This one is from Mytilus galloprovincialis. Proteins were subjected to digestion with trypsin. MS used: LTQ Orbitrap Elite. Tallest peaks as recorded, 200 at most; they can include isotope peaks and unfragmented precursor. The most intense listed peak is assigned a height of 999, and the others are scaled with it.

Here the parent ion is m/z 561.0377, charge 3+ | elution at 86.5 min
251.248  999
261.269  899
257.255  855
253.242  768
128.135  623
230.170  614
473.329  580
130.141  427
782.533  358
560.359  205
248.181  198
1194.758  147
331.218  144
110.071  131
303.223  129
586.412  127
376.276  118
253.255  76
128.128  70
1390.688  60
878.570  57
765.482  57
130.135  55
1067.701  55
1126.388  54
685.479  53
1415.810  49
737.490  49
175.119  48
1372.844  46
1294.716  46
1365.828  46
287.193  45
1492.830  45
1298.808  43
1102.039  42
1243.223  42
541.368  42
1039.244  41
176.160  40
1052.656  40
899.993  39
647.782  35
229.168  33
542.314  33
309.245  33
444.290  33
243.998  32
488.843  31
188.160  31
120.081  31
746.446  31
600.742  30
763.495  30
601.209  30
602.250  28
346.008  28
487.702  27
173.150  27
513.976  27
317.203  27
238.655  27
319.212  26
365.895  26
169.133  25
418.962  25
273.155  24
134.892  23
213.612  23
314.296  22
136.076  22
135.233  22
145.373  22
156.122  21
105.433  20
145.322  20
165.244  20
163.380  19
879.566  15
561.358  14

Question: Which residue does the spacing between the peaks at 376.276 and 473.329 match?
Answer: The gap equals 97.053 and corresponds to proline (P), which has a residue mass of 97.053.

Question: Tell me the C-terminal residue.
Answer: Lysine, symbol K.

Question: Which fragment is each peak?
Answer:
reporter ion	128.128
reporter ion	128.135
reporter ion	130.135
reporter ion	130.141
whole tag	230.170
a1	303.223
b1	331.218
y1	376.276
y2	473.329
b3	542.314
y3	586.412
y4	685.479
y5	782.533

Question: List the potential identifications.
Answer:
* (+229.16)-TPNK(+229.16)PVLPK(+229.16) (99%)

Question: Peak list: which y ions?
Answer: y1, y2, y3, y4 and y5.

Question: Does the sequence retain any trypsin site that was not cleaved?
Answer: No missed cleavages.

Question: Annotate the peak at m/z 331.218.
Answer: Assignment for m/z 331.218: b1, i.e. the first residue (T), charge 1+.